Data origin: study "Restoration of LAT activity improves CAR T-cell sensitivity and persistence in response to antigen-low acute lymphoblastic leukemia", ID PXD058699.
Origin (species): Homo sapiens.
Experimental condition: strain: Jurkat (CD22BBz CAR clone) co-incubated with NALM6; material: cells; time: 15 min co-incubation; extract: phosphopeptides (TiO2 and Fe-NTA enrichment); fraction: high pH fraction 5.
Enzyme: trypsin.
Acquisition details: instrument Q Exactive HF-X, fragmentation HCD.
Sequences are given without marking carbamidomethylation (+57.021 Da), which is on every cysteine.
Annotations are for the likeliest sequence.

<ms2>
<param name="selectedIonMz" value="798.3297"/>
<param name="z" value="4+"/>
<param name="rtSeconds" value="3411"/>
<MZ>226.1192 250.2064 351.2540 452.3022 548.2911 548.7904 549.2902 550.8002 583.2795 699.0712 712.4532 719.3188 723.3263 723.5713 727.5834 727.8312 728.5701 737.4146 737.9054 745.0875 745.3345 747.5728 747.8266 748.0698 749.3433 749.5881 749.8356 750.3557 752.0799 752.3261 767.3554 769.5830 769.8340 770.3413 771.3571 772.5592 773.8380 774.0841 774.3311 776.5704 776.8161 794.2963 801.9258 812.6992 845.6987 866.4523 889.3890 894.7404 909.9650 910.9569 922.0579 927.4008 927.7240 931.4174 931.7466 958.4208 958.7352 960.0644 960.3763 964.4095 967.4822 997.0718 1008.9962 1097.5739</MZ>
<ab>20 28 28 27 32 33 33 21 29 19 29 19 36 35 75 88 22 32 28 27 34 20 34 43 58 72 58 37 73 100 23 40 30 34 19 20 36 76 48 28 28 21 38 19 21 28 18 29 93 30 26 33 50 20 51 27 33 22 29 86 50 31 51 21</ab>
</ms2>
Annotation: 250.2064 (y2), 351.2540 (y3), 452.3022 (y4), 712.4532 (y6), 737.4146 (y12^2), 773.8380 (precursor-H3PO4^4), 774.0841 (precursor-H3PO4^4 isotope), 774.3311 (precursor-H3PO4^4 2nd isotope), 801.9258 (y13^2), 866.4523 (y14^2), 909.9650 (y15^2), 967.4822 (y16^2), 1008.9962 (y17-H2O^2)
Likeliest peptide: S(ph)PQNDDHS(ph)DTDSEENR(+6)DNQQFLTTVK(+4)
Certainty: 0.60
Also possible: S(ph)PQNDDHSDT(ph)DSEENR(+6)DNQQFLTTVK(+4) - 0.25
From protein: Poly(ADP-ribose) glycohydrolase (PARG, Q86W56) | Protein positions: 190-215 | Measured neutral mass: 3189.290 Da